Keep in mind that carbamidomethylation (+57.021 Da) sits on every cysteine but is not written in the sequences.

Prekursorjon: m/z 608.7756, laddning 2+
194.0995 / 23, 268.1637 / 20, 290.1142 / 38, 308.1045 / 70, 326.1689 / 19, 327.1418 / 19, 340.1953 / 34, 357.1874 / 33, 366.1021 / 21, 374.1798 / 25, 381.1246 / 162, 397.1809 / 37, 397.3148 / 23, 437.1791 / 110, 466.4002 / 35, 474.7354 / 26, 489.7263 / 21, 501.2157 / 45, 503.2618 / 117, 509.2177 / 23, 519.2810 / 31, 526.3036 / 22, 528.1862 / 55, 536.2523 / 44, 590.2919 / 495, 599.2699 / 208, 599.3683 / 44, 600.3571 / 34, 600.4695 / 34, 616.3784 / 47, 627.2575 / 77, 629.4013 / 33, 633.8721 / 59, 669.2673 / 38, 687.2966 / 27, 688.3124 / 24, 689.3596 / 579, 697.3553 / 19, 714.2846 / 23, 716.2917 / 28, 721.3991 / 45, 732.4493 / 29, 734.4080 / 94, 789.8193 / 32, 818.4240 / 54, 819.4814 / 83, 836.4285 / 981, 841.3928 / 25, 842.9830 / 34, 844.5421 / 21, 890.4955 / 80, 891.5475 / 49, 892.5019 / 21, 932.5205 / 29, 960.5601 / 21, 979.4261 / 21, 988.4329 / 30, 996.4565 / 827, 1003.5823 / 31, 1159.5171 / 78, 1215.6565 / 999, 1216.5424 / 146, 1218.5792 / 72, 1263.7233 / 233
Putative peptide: GYCFVSYLAH
Confidence: almost certain
Elemental formula: C57H77N13O15S
Bonds covered: 7 of 9
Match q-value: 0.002
Species: Mus musculus
Precursor neutral mass: 1215.537 Da
Termini: one end was not made by the enzyme
Residues the ladder does not order: L8-H10
Labelled peaks:
836.43,y7+
996.46,y8+
689.36,y6+
590.29,y5+
381.12,b3+
1216.54,parent+
503.26,y4+
1159.52,y9+
627.26,b5+
308.10,internal CF
528.19,b4+
818.42,y7-H2O+
340.20,y3+
714.28,b6+
489.73,y8-H2O++

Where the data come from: Organism(s): Mus musculus. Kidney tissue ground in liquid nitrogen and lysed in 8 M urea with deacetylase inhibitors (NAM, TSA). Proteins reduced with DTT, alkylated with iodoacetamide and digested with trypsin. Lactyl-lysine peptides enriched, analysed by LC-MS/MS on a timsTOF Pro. The sample: material: kidney. The sample was digested using trypsin. These spectra were measured on timsTOF Pro. Charge deconvolution was applied to those fragments whose charge was readable.